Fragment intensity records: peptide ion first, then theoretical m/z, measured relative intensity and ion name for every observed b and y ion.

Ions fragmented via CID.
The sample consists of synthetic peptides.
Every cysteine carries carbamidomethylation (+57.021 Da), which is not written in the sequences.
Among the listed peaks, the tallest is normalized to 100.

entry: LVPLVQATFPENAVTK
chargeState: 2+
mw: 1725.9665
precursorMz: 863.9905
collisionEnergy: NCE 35
data:
  - mz: 757.914
    I: 100
    ion: "y14^2"
  - mz: 758.404
    I: 100
    ion: "y7"
  - mz: 905.473
    I: 11
    ion: "y8"
  - mz: 1006.520
    I: 11
    ion: "y9"
  - mz: 1205.616
    I: 10
    ion: "y11"
  - mz: 969.577
    I: 8
    ion: "b9"
  - mz: 1077.557
    I: 7
    ion: "y10"
  - mz: 822.508
    I: 5
    ion: "b8"
  - mz: 721.461
    I: 5
    ion: "b7"
  - mz: 522.365
    I: 3
    ion: "b5"
  - mz: 1304.684
    I: 2
    ion: "y12"
  - mz: 650.424
    I: 2
    ion: "b6"
  - mz: 1479.821
    I: 2
    ion: "b14"
  - mz: 423.297
    I: 2
    ion: "b4"
  - mz: 1514.821
    I: 1
    ion: "y14"
  - mz: 1580.868
    I: 1
    ion: "b15"
  - mz: 1380.752
    I: 1
    ion: "b13"
  - mz: 310.213
    I: 1
    ion: "b3"
  - mz: 532.309
    I: 1
    ion: "y5"
  - mz: 1195.672
    I: 1
    ion: "b11"
  - mz: 347.229
    I: 1
    ion: "y3"
  - mz: 661.352
    I: 1
    ion: "y6"
  - mz: 418.266
    I: 1
    ion: "y4"
  - mz: 652.846
    I: 1
    ion: "y12^2"
  - mz: 1309.715
    I: 1
    ion: "b12"
  - mz: 807.448
    I: 1
    ion: "y15^2"
  - mz: 603.312
    I: 1
    ion: "y11^2"
  - mz: 1417.769
    I: 1
    ion: "y13"
  - mz: 1066.630
    I: 1
    ion: "b10"
  - mz: 248.160
    I: 1
    ion: "y2"
  - mz: 453.240
    I: 1
    ion: "y8^2"
  - mz: 503.764
    I: 1
    ion: "y9^2"
  - mz: 539.282
    I: 1
    ion: "y10^2"
  - mz: 709.388
    I: 1
    ion: "y13^2"

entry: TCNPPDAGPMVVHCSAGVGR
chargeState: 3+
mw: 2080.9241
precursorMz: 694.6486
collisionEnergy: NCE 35
data:
  - mz: 853.909
    I: 100
    ion: "y17^2"
  - mz: 910.930
    I: 82
    ion: "y18^2"
  - mz: 685.261
    I: 21
    ion: "b6"
  - mz: 805.382
    I: 19
    ion: "y16^2"
  - mz: 262.086
    I: 13
    ion: "b2"
  - mz: 570.234
    I: 11
    ion: "b5"
  - mz: 663.824
    I: 7
    ion: "y13^2"
  - mz: 376.129
    I: 4
    ion: "b3"
  - mz: 847.858
    I: 3
    ion: "b16^2"
  - mz: 756.856
    I: 3
    ion: "y15^2"
  - mz: 635.313
    I: 2
    ion: "y12^2"
  - mz: 942.457
    I: 2
    ion: "y9"
  - mz: 925.903
    I: 2
    ion: "b18^2"
  - mz: 843.389
    I: 2
    ion: "y8"
  - mz: 756.298
    I: 2
    ion: "b7"
  - mz: 812.339
    I: 2
    ion: "b15^2"
  - mz: 521.267
    I: 1
    ion: "y10^2"
  - mz: 473.181
    I: 1
    ion: "b4"
  - mz: 813.320
    I: 1
    ion: "b8"
  - mz: 954.414
    I: 1
    ion: "b19^2"
  - mz: 706.330
    I: 1
    ion: "y7"
  - mz: 1041.413
    I: 1
    ion: "b10"
  - mz: 1041.526
    I: 1
    ion: "y10"
  - mz: 422.198
    I: 1
    ion: "y8^2"
  - mz: 459.267
    I: 1
    ion: "y5"
  - mz: 388.230
    I: 1
    ion: "y4"
  - mz: 273.653
    I: 1
    ion: "y6^2"
  - mz: 331.209
    I: 1
    ion: "y3"
  - mz: 1397.678
    I: 1
    ion: "y14"
  - mz: 230.137
    I: 1
    ion: "y5^2"
  - mz: 990.945
    I: 1
    ion: "y19^2"
  - mz: 232.140
    I: 1
    ion: "y2"
  - mz: 768.823
    I: 1
    ion: "b14^2"
  - mz: 1269.619
    I: 1
    ion: "y12"
  - mz: 1172.566
    I: 1
    ion: "y11"
  - mz: 1512.705
    I: 1
    ion: "y15"
  - mz: 1239.550
    I: 1
    ion: "b12"

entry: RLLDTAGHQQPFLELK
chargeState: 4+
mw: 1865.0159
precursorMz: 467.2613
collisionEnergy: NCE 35
data:
  - mz: 502.324
    I: 100
    ion: "y4"
  - mz: 560.797
    I: 79
    ion: "b10^2"
  - mz: 599.351
    I: 70
    ion: "b5"
  - mz: 598.825
    I: 65
    ion: "y10^2"
  - mz: 373.726
    I: 58
    ion: "y6^2"
  - mz: 634.343
    I: 48
    ion: "y11^2"
  - mz: 456.914
    I: 44
    ion: "y12^3"
  - mz: 374.200
    I: 42
    ion: "b10^3"
  - mz: 455.574
    I: 37
    ion: "b12^3"
  - mz: 746.445
    I: 29
    ion: "y6"
  - mz: 406.551
    I: 26
    ion: "b11^3"
  - mz: 423.231
    I: 26
    ion: "y11^3"
  - mz: 260.197
    I: 23
    ion: "y2"
  - mz: 498.303
    I: 22
    ion: "b4"
  - mz: 684.867
    I: 18
    ion: "y12^2"
  - mz: 389.239
    I: 15
    ion: "y3"
  - mz: 649.392
    I: 14
    ion: "y5"
  - mz: 493.269
    I: 14
    ion: "b13^3"
  - mz: 335.698
    I: 11
    ion: "b6^2"
  - mz: 682.857
    I: 10
    ion: "b12^2"
  - mz: 331.514
    I: 9
    ion: "b9^3"
  - mz: 300.179
    I: 9
    ion: "b5^2"
  - mz: 383.277
    I: 8
    ion: "b3"
  - mz: 270.192
    I: 6
    ion: "b2"
  - mz: 570.314
    I: 6
    ion: "y9^2"
  - mz: 570.646
    I: 6
    ion: "y15^3"
  - mz: 496.767
    I: 6
    ion: "b9^2"
  - mz: 609.323
    I: 5
    ion: "b11^2"
  - mz: 501.785
    I: 5
    ion: "y8^2"
  - mz: 251.665
    I: 4
    ion: "y4^2"
  - mz: 536.283
    I: 4
    ion: "b14^3"
  - mz: 249.655
    I: 4
    ion: "b4^2"
  - mz: 495.256
    I: 3
    ion: "y13^3"
  - mz: 742.381
    I: 3
    ion: "y13^2"
  - mz: 399.552
    I: 2
    ion: "y10^3"
  - mz: 739.399
    I: 2
    ion: "b13^2"
  - mz: 532.951
    I: 2
    ion: "y14^3"
  - mz: 380.545
    I: 2
    ion: "y9^3"
  - mz: 325.200
    I: 1
    ion: "y5^2"
  - mz: 147.113
    I: 1
    ion: "y1"
  - mz: 803.920
    I: 1
    ion: "b14^2"
  - mz: 195.123
    I: 1
    ion: "y3^2"
  - mz: 670.388
    I: 1
    ion: "b6"
  - mz: 192.142
    I: 1
    ion: "b3^2"
  - mz: 727.410
    I: 1
    ion: "b7"
  - mz: 864.469
    I: 1
    ion: "b8"
  - mz: 992.527
    I: 1
    ion: "b9"
  - mz: 874.503
    I: 1
    ion: "y7"
  - mz: 860.462
    I: 1
    ion: "b15^2"
  - mz: 855.465
    I: 1
    ion: "y15^2"
  - mz: 1002.562
    I: 1
    ion: "y8"

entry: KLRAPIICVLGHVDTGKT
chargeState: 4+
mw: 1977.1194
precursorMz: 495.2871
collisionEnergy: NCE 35
data:
  - mz: 486.631
    I: 100
    ion: "b13^3"
  - mz: 593.798
    I: 57
    ion: "y11^2"
  - mz: 617.349
    I: 39
    ion: "y17^3"
  - mz: 524.973
    I: 36
    ion: "b14^3"
  - mz: 396.776
    I: 35
    ion: "b7^2"
  - mz: 865.990
    I: 33
    ion: "b16^2"
  - mz: 620.325
    I: 28
    ion: "y6"
  - mz: 620.361
    I: 28
    ion: "b17^3"
  - mz: 679.461
    I: 27
    ion: "b6"
  - mz: 679.908
    I: 27
    ion: "b12^2"
  - mz: 406.230
    I: 22
    ion: "y4"
  - mz: 513.783
    I: 22
    ion: "y10^2"
  - mz: 340.234
    I: 21
    ion: "b6^2"
  - mz: 526.326
    I: 20
    ion: "b9^2"
  - mz: 577.663
    I: 20
    ion: "b16^3"
  - mz: 464.248
    I: 19
    ion: "y9^2"
  - mz: 521.257
    I: 19
    ion: "y5"
  - mz: 318.197
    I: 18
    ion: "b8^3"
  - mz: 433.896
    I: 15
    ion: "y12^3"
  - mz: 476.792
    I: 14
    ion: "b8^2"
  - mz: 650.340
    I: 13
    ion: "y12^2"
  - mz: 407.706
    I: 13
    ion: "y8^2"
  - mz: 407.922
    I: 13
    ion: "b11^3"
  - mz: 611.379
    I: 13
    ion: "b11^2"
  - mz: 582.868
    I: 11
    ion: "b10^2"
  - mz: 786.956
    I: 9
    ion: "b14^2"
  - mz: 579.654
    I: 7
    ion: "y16^3"
  - mz: 837.480
    I: 7
    ion: "b15^2"
  - mz: 471.590
    I: 7
    ion: "y13^3"
  - mz: 566.377
    I: 7
    ion: "b5"
  - mz: 814.405
    I: 6
    ion: "y8"
  - mz: 379.196
    I: 6
    ion: "y7^2"
  - mz: 792.545
    I: 6
    ion: "b7"
  - mz: 396.201
    I: 5
    ion: "y11^3"
  - mz: 388.914
    I: 5
    ion: "b10^3"
  - mz: 527.620
    I: 4
    ion: "y15^3"
  - mz: 927.489
    I: 4
    ion: "y9"
  - mz: 503.941
    I: 4
    ion: "y14^3"
  - mz: 305.182
    I: 4
    ion: "y3"
  - mz: 558.656
    I: 4
    ion: "b15^3"
  - mz: 261.132
    I: 4
    ion: "y5^2"
  - mz: 729.442
    I: 3
    ion: "b13^2"
  - mz: 469.325
    I: 3
    ion: "b4"
  - mz: 757.384
    I: 2
    ion: "y7"
  - mz: 248.160
    I: 2
    ion: "y2"
  - mz: 706.882
    I: 2
    ion: "y13^2"
  - mz: 283.692
    I: 2
    ion: "b5^2"
  - mz: 310.666
    I: 1
    ion: "y6^2"
  - mz: 342.857
    I: 1
    ion: "y10^3"
  - mz: 1026.558
    I: 1
    ion: "y10"
  - mz: 755.408
    I: 1
    ion: "y14^2"
  - mz: 235.166
    I: 1
    ion: "b4^2"
  - mz: 1051.645
    I: 1
    ion: "b9"
  - mz: 253.133
    I: 1
    ion: "y7^3"
  - mz: 199.647
    I: 1
    ion: "b3^2"
  - mz: 227.159
    I: 1
    ion: "b6^3"
  - mz: 309.835
    I: 1
    ion: "y9^3"
  - mz: 242.186
    I: 1
    ion: "b2"
  - mz: 1221.750
    I: 1
    ion: "b11"
  - mz: 952.576
    I: 1
    ion: "b8"
  - mz: 925.519
    I: 1
    ion: "y17^2"
  - mz: 189.464
    I: 1
    ion: "b5^3"
  - mz: 157.113
    I: 1
    ion: "b4^3"
  - mz: 272.140
    I: 1
    ion: "y8^3"
  - mz: 351.220
    I: 1
    ion: "b9^3"
  - mz: 1164.729
    I: 1
    ion: "b10"
  - mz: 1186.589
    I: 1
    ion: "y11"
  - mz: 1299.673
    I: 1
    ion: "y12"

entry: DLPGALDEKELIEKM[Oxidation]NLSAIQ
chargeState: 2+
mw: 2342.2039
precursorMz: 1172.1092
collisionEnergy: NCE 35
data:
  - mz: 1099.075
    I: 100
    ion: "b20^2"
  - mz: 1114.596
    I: 96
    ion: "y20^2"
  - mz: 1049.530
    I: 90
    ion: "y9"
  - mz: 1058.054
    I: 74
    ion: "y19^2"
  - mz: 1294.689
    I: 49
    ion: "b12"
  - mz: 1423.731
    I: 34
    ion: "b13"
  - mz: 849.935
    I: 28
    ion: "b15^2"
  - mz: 1042.533
    I: 23
    ion: "b19^2"
  - mz: 920.487
    I: 23
    ion: "y8"
  - mz: 454.230
    I: 22
    ion: "b5"
  - mz: 1068.521
    I: 21
    ion: "b10"
  - mz: 1162.614
    I: 21
    ion: "y10"
  - mz: 1181.605
    I: 20
    ion: "b11"
  - mz: 1661.878
    I: 16
    ion: "y14"
  - mz: 1551.826
    I: 15
    ion: "b14"
  - mz: 1009.527
    I: 15
    ion: "y18^2"
  - mz: 963.498
    I: 14
    ion: "b17^2"
  - mz: 1007.014
    I: 14
    ion: "b18^2"
  - mz: 1275.698
    I: 12
    ion: "y11"
  - mz: 811.383
    I: 12
    ion: "b8"
  - mz: 1532.835
    I: 10
    ion: "y13"
  - mz: 792.392
    I: 8
    ion: "y7"
  - mz: 906.956
    I: 8
    ion: "b16^2"
  - mz: 939.478
    I: 8
    ion: "b9"
  - mz: 945.498
    I: 7
    ion: "y16^2"
  - mz: 1404.740
    I: 7
    ion: "y12"
  - mz: 682.341
    I: 6
    ion: "b7"
  - mz: 981.017
    I: 6
    ion: "y17^2"
  - mz: 831.443
    I: 6
    ion: "y14^2"
  - mz: 1698.862
    I: 6
    ion: "b15"
  - mz: 567.314
    I: 6
    ion: "b6"
  - mz: 1776.905
    I: 6
    ion: "y15"
  - mz: 712.369
    I: 5
    ion: "b13^2"
  - mz: 776.417
    I: 3
    ion: "b14^2"
  - mz: 638.352
    I: 3
    ion: "y11^2"
  - mz: 1925.989
    I: 2
    ion: "b17"
  - mz: 645.357
    I: 2
    ion: "y6"
  - mz: 591.306
    I: 2
    ion: "b11^2"
  - mz: 1812.905
    I: 2
    ion: "b16"
  - mz: 383.193
    I: 1
    ion: "b4"
  - mz: 647.848
    I: 1
    ion: "b12^2"
  - mz: 418.230
    I: 1
    ion: "y4"
  - mz: 531.314
    I: 1
    ion: "y5"
  - mz: 331.198
    I: 1
    ion: "y3"
  - mz: 1889.989
    I: 1
    ion: "y16"
  - mz: 326.171
    I: 1
    ion: "b3"

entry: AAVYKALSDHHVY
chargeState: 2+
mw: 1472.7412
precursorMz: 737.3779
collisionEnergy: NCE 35
data:
  - mz: 646.841
    I: 100
    ion: "b12^2"
  - mz: 597.307
    I: 60
    ion: "b11^2"
  - mz: 919.488
    I: 39
    ion: "b9"
  - mz: 555.267
    I: 29
    ion: "y4"
  - mz: 941.448
    I: 26
    ion: "y8"
  - mz: 1056.547
    I: 20
    ion: "b10"
  - mz: 757.326
    I: 14
    ion: "y6"
  - mz: 870.410
    I: 13
    ion: "y7"
  - mz: 717.429
    I: 12
    ion: "b7"
  - mz: 604.345
    I: 11
    ion: "b6"
  - mz: 616.807
    I: 11
    ion: "y10^2"
  - mz: 1069.542
    I: 9
    ion: "y9"
  - mz: 666.341
    I: 8
    ion: "y11^2"
  - mz: 418.208
    I: 8
    ion: "y3"
  - mz: 804.461
    I: 5
    ion: "b8"
  - mz: 670.294
    I: 5
    ion: "y5"
  - mz: 1193.606
    I: 4
    ion: "b11"
  - mz: 1232.606
    I: 4
    ion: "y10"
  - mz: 405.213
    I: 4
    ion: "b4"
  - mz: 242.150
    I: 4
    ion: "b3"
  - mz: 533.308
    I: 3
    ion: "b5"
  - mz: 535.275
    I: 3
    ion: "y9^2"
  - mz: 528.777
    I: 1
    ion: "b10^2"
  - mz: 281.150
    I: 1
    ion: "y2"
  - mz: 701.859
    I: 1
    ion: "y12^2"
  - mz: 471.227
    I: 1
    ion: "y8^2"
  - mz: 1331.674
    I: 1
    ion: "y11"
  - mz: 460.248
    I: 1
    ion: "b9^2"
  - mz: 402.734
    I: 1
    ion: "b8^2"
  - mz: 379.167
    I: 1
    ion: "y6^2"
  - mz: 359.218
    I: 1
    ion: "b7^2"
  - mz: 1292.675
    I: 1
    ion: "b12"

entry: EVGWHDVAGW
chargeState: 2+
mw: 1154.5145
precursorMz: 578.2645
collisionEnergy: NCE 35
data:
  - mz: 262.119
    I: 100
    ion: "y2"
  - mz: 205.097
    I: 60
    ion: "y1"
  - mz: 894.410
    I: 51
    ion: "b8"
  - mz: 333.156
    I: 45
    ion: "y3"
  - mz: 927.411
    I: 40
    ion: "y8"
  - mz: 951.432
    I: 38
    ion: "b9"
  - mz: 464.209
    I: 37
    ion: "y8^2"
  - mz: 823.373
    I: 36
    ion: "b7"
  - mz: 547.251
    I: 11
    ion: "y5"
  - mz: 229.118
    I: 8
    ion: "b2"
  - mz: 684.310
    I: 8
    ion: "y6"
  - mz: 476.220
    I: 7
    ion: "b9^2"
  - mz: 609.278
    I: 4
    ion: "b5"
  - mz: 432.224
    I: 4
    ion: "y4"
  - mz: 513.743
    I: 4
    ion: "y9^2"
  - mz: 724.305
    I: 3
    ion: "b6"
  - mz: 472.219
    I: 2
    ion: "b4"
  - mz: 870.389
    I: 2
    ion: "y7"
  - mz: 286.140
    I: 1
    ion: "b3"
  - mz: 1026.479
    I: 1
    ion: "y9"
  - mz: 435.698
    I: 1
    ion: "y7^2"
  - mz: 305.143
    I: 1
    ion: "b5^2"
  - mz: 412.190
    I: 1
    ion: "b7^2"

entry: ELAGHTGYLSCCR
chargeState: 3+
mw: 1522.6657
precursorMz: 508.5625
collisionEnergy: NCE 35
data:
  - mz: 582.212
    I: 100
    ion: "y4"
  - mz: 495.180
    I: 38
    ion: "y3"
  - mz: 291.610
    I: 36
    ion: "y4^2"
  - mz: 348.152
    I: 33
    ion: "y5^2"
  - mz: 695.296
    I: 15
    ion: "y5"
  - mz: 641.277
    I: 14
    ion: "y11^2"
  - mz: 471.738
    I: 12
    ion: "b9^2"
  - mz: 335.150
    I: 11
    ion: "y2"
  - mz: 605.758
    I: 10
    ion: "y10^2"
  - mz: 248.094
    I: 6
    ion: "y3^2"
  - mz: 429.683
    I: 5
    ion: "y6^2"
  - mz: 675.284
    I: 5
    ion: "b12^2"
  - mz: 458.194
    I: 4
    ion: "y7^2"
  - mz: 577.247
    I: 3
    ion: "y9^2"
  - mz: 175.119
    I: 3
    ion: "y1"
  - mz: 314.171
    I: 2
    ion: "b3"
  - mz: 415.196
    I: 2
    ion: "b8^2"
  - mz: 243.134
    I: 2
    ion: "b2"
  - mz: 858.360
    I: 1
    ion: "y6"
  - mz: 829.384
    I: 1
    ion: "b8"
  - mz: 371.193
    I: 1
    ion: "b4"
  - mz: 942.468
    I: 1
    ion: "b9"
  - mz: 666.321
    I: 1
    ion: "b7"
  - mz: 915.381
    I: 1
    ion: "y7"
  - mz: 1029.500
    I: 1
    ion: "b10"
  - mz: 168.078
    I: 1
    ion: "y2^2"
  - mz: 515.254
    I: 1
    ion: "b10^2"

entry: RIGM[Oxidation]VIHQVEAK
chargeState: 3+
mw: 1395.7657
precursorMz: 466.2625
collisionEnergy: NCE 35
data:
  - mz: 590.319
    I: 100
    ion: "b10^2"
  - mz: 218.150
    I: 27
    ion: "y2"
  - mz: 625.837
    I: 14
    ion: "b11^2"
  - mz: 711.378
    I: 14
    ion: "y6"
  - mz: 573.318
    I: 12
    ion: "b5"
  - mz: 476.263
    I: 11
    ion: "b8^2"
  - mz: 574.320
    I: 10
    ion: "y5"
  - mz: 525.797
    I: 8
    ion: "b9^2"
  - mz: 412.234
    I: 8
    ion: "b7^2"
  - mz: 412.735
    I: 8
    ion: "y7^2"
  - mz: 686.402
    I: 7
    ion: "b6"
  - mz: 356.193
    I: 6
    ion: "y6^2"
  - mz: 446.261
    I: 5
    ion: "y4"
  - mz: 474.249
    I: 4
    ion: "b4"
  - mz: 823.461
    I: 3
    ion: "b7"
  - mz: 147.113
    I: 3
    ion: "y1"
  - mz: 824.462
    I: 2
    ion: "y7"
  - mz: 620.840
    I: 1
    ion: "y11^2"
  - mz: 237.628
    I: 1
    ion: "b4^2"
  - mz: 347.193
    I: 1
    ion: "y3"
  - mz: 327.214
    I: 1
    ion: "b3"
  - mz: 287.163
    I: 1
    ion: "b5^2"
  - mz: 287.663
    I: 1
    ion: "y5^2"
  - mz: 951.519
    I: 1
    ion: "b8"
  - mz: 343.705
    I: 1
    ion: "b6^2"
  - mz: 270.192
    I: 1
    ion: "b2"
  - mz: 1050.588
    I: 1
    ion: "b9"
  - mz: 174.100
    I: 1
    ion: "y3^2"
  - mz: 923.531
    I: 1
    ion: "y8"
  - mz: 1127.588
    I: 1
    ion: "y10"

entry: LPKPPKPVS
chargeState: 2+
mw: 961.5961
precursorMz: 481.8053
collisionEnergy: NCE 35
data:
  - mz: 624.372
    I: 100
    ion: "y6"
  - mz: 376.737
    I: 63
    ion: "y7^2"
  - mz: 425.263
    I: 52
    ion: "y8^2"
  - mz: 429.284
    I: 33
    ion: "b8^2"
  - mz: 339.239
    I: 23
    ion: "b3"
  - mz: 752.466
    I: 17
    ion: "y7"
  - mz: 661.440
    I: 12
    ion: "b6"
  - mz: 302.171
    I: 10
    ion: "y3"
  - mz: 211.144
    I: 10
    ion: "b2"
  - mz: 312.689
    I: 7
    ion: "y6^2"
  - mz: 527.319
    I: 6
    ion: "y5"
  - mz: 849.519
    I: 6
    ion: "y8"
  - mz: 857.561
    I: 4
    ion: "b8"
  - mz: 436.292
    I: 3
    ion: "b4"
  - mz: 379.750
    I: 2
    ion: "b7^2"
  - mz: 205.118
    I: 1
    ion: "y2"
  - mz: 533.345
    I: 1
    ion: "b5"
  - mz: 758.492
    I: 1
    ion: "b7"
  - mz: 264.163
    I: 1
    ion: "y5^2"
  - mz: 331.223
    I: 1
    ion: "b6^2"
  - mz: 267.176
    I: 1
    ion: "b5^2"

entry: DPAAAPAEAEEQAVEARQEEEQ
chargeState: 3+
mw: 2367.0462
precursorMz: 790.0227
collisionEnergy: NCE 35
data:
  - mz: 1111.496
    I: 100
    ion: "b21^2"
  - mz: 1046.974
    I: 53
    ion: "b20^2"
  - mz: 853.903
    I: 25
    ion: "b17^2"
  - mz: 982.453
    I: 20
    ion: "b19^2"
  - mz: 917.932
    I: 15
    ion: "b18^2"
  - mz: 662.263
    I: 12
    ion: "y5"
  - mz: 1078.491
    I: 12
    ion: "y20^2"
  - mz: 971.935
    I: 11
    ion: "y17^2"
  - mz: 889.401
    I: 10
    ion: "y7"
  - mz: 1018.444
    I: 9
    ion: "y8"
  - mz: 426.198
    I: 7
    ion: "b5"
  - mz: 818.364
    I: 6
    ion: "y6"
  - mz: 723.329
    I: 6
    ion: "y12^2"
  - mz: 723.331
    I: 6
    ion: "b8"
  - mz: 923.409
    I: 5
    ion: "y16^2"
  - mz: 923.411
    I: 5
    ion: "b10"
  - mz: 1007.453
    I: 5
    ion: "y18^2"
  - mz: 1052.453
    I: 4
    ion: "b11"
  - mz: 276.119
    I: 4
    ion: "y2"
  - mz: 405.162
    I: 3
    ion: "y3"
  - mz: 1042.972
    I: 3
    ion: "y19^2"
  - mz: 355.161
    I: 3
    ion: "b4"
  - mz: 534.204
    I: 3
    ion: "y4"
  - mz: 1117.512
    I: 3
    ion: "y9"
  - mz: 1251.549
    I: 3
    ion: "b13"
  - mz: 559.260
    I: 2
    ion: "y9^2"
  - mz: 594.288
    I: 2
    ion: "b7"
  - mz: 594.778
    I: 2
    ion: "y10^2"
  - mz: 509.725
    I: 2
    ion: "y8^2"
  - mz: 794.368
    I: 2
    ion: "b9"
  - mz: 823.369
    I: 2
    ion: "y14^2"
  - mz: 445.204
    I: 2
    ion: "y7^2"
  - mz: 1180.512
    I: 2
    ion: "b12"
  - mz: 1350.617
    I: 2
    ion: "b14"
  - mz: 284.124
    I: 1
    ion: "b3"
  - mz: 1188.549
    I: 1
    ion: "y10"
  - mz: 1550.697
    I: 1
    ion: "b16"
  - mz: 1479.660
    I: 1
    ion: "b15"
  - mz: 1316.608
    I: 1
    ion: "y11"
  - mz: 1706.798
    I: 1
    ion: "b17"

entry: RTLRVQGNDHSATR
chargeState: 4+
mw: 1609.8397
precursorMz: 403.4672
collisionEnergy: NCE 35
data:
  - mz: 520.783
    I: 100
    ion: "b9^2"
  - mz: 434.236
    I: 77
    ion: "y4"
  - mz: 393.211
    I: 36
    ion: "b10^3"
  - mz: 347.204
    I: 25
    ion: "y3"
  - mz: 347.525
    I: 25
    ion: "b9^3"
  - mz: 422.222
    I: 23
    ion: "b11^3"
  - mz: 377.738
    I: 17
    ion: "b6^2"
  - mz: 286.151
    I: 12
    ion: "y5^2"
  - mz: 286.467
    I: 12
    ion: "y8^3"
  - mz: 479.583
    I: 9
    ion: "b13^3"
  - mz: 589.313
    I: 9
    ion: "b10^2"
  - mz: 463.270
    I: 9
    ion: "b8^2"
  - mz: 485.587
    I: 7
    ion: "y13^3"
  - mz: 276.167
    I: 7
    ion: "y2"
  - mz: 264.174
    I: 5
    ion: "b4^2"
  - mz: 175.119
    I: 4
    ion: "y1"
  - mz: 527.341
    I: 3
    ion: "b4"
  - mz: 429.197
    I: 3
    ion: "y8^2"
  - mz: 371.240
    I: 3
    ion: "b3"
  - mz: 445.901
    I: 3
    ion: "b12^3"
  - mz: 571.295
    I: 2
    ion: "y5"
  - mz: 217.622
    I: 1
    ion: "y4^2"
  - mz: 493.226
    I: 1
    ion: "y9^2"
  - mz: 329.153
    I: 1
    ion: "y9^3"
  - mz: 258.156
    I: 1
    ion: "b2"
  - mz: 343.664
    I: 1
    ion: "y6^2"
  - mz: 451.904
    I: 1
    ion: "y12^3"
  - mz: 718.871
    I: 1
    ion: "b13^2"
  - mz: 414.210
    I: 1
    ion: "y11^3"
  - mz: 668.347
    I: 1
    ion: "b12^2"
  - mz: 313.708
    I: 1
    ion: "b5^2"
  - mz: 406.248
    I: 1
    ion: "b7^2"
  - mz: 727.877
    I: 1
    ion: "y13^2"
  - mz: 542.760
    I: 1
    ion: "y10^2"
  - mz: 626.410
    I: 1
    ion: "b5"
  - mz: 271.168
    I: 1
    ion: "b7^3"
  - mz: 186.124
    I: 1
    ion: "b3^2"
  - mz: 309.182
    I: 1
    ion: "b8^3"
  - mz: 362.176
    I: 1
    ion: "y10^3"
  - mz: 677.353
    I: 1
    ion: "y12^2"
  - mz: 174.106
    I: 1
    ion: "y3^2"
  - mz: 632.829
    I: 1
    ion: "b11^2"
  - mz: 229.445
    I: 1
    ion: "y6^3"
  - mz: 686.322
    I: 1
    ion: "y6"
  - mz: 754.468
    I: 1
    ion: "b6"
  - mz: 985.445
    I: 1
    ion: "y9"
  - mz: 252.161
    I: 1
    ion: "b6^3"